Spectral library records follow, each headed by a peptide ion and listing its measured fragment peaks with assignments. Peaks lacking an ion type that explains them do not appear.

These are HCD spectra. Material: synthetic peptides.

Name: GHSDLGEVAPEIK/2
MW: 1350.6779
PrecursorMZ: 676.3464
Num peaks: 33
129.102 13 y1-H2O
147.113 49 y1
167.093 32 a2
195.088 422 b2
227.102 12 int(PE)
260.197 129 y2
264.109 19 b3-H2O
282.120 92 b3
379.136 10 b4-H2O
397.146 78 b4
482.234 28 b10(2+)
486.293 255 y4
492.219 16 b5-H2O
510.231 194 b5
546.752 14 b11(2+)
557.329 113 y5
567.252 39 b6
603.292 21 b12(2+)
638.831 11 y12-H2O(2+)
647.833 49 y12(2+)
656.398 79 y6
667.342 999 prec-H2O(2+)
696.293 68 b7
785.443 35 y7
795.364 89 b8
842.463 188 y8
848.392 13 b9-H2O
866.401 175 b9
955.549 52 y9
1070.573 79 y10
1092.498 67 b11
1157.605 286 y11
1205.576 31 b12
Confidence in the match: 99%

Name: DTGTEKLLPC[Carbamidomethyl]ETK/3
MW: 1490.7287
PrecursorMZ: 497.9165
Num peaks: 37
102.054 36 immonium E
129.102 946 y1-H2O
130.086 117 y1-NH3
141.065 51 int(TG-H2O)
147.113 168 y1
159.075 47 int(TG)
189.087 449 a2
199.071 118 b2-H2O
217.081 145 b2
230.095 80 int(PC[Carbamidomethyl]-CO)
240.134 190 int(EK-H2O)
248.160 178 y2
256.091 53 b3-H2O
258.090 210 int(PC[Carbamidomethyl])
258.144 111 int(EK)
290.079 50 int(C[Carbamidomethyl]E)
317.647 201 y5(2+)
357.139 64 b4-H2O
359.191 170 y3-H2O
371.227 44 int(EKL)
377.203 76 y3
387.133 219 int(PC[Carbamidomethyl]E)
391.125 42 int(C[Carbamidomethyl]ET)
416.212 36 int(GTEK)
486.183 102 b5-H2O
488.181 111 int(PC[Carbamidomethyl]ET)
504.192 67 b5
537.232 220 y4
614.282 44 b6-H2O
616.276 96 y5-H2O
629.329 53 y11-H2O(2+)
632.292 41 b6
634.285 999 y5
638.332 58 y11(2+)
727.360 128 b7-H2O
745.372 237 b7
747.371 210 y6
Confidence in the match: 99%

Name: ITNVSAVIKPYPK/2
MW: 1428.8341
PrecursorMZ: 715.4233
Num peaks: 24
129.102 420 y1-H2O
147.112 151 y1
186.123 205 int(NV-CO)
187.144 112 a2
214.118 173 int(NV)
215.138 141 b2
216.097 194 int(TN)
242.186 84 int(IK)
244.164 381 y2
258.142 99 int(VSA)
311.170 258 b3-H2O
329.181 377 b3
400.257 154 a4
428.249 136 b4
504.282 436 y4
632.380 211 y5
658.882 198 y12(2+)
745.465 187 y6
844.532 153 y7
845.539 161 y7+i
915.559 343 y8
1002.596 999 y9
1101.660 158 y10
1215.717 161 y11
Confidence in the match: 99%